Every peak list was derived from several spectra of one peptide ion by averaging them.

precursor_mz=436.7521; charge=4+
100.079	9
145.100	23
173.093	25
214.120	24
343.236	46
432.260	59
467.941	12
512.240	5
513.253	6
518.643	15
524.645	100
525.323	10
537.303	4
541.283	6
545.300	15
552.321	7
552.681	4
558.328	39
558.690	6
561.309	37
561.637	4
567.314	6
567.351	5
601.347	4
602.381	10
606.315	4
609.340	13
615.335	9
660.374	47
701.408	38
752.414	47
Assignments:
524.645 → y15+++
432.260 → p-H2O++++
752.414 → y7
343.236 → y3
558.328 → y16+++
701.408 → b14++
173.093 → b2
145.100 → a2
545.300 → y10++
609.340 → y11++
467.941 → b14+++
525.323 → b11++
567.314 → y5
ID: ATGLAIKHSLGQSHPVK (0.99)
PTMs: none
Molecular formula: C77H130N24O22
Theoretical neutral mass: 1742.9792 Da
Matched intensity: 68%
Cleavages seen: 8 of 16
Order not shown by the fragments: G3-I6, H8-L10, S13-H14, P15-K17

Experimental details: The biological material was derived from Zea mays. Fragmentation | CID.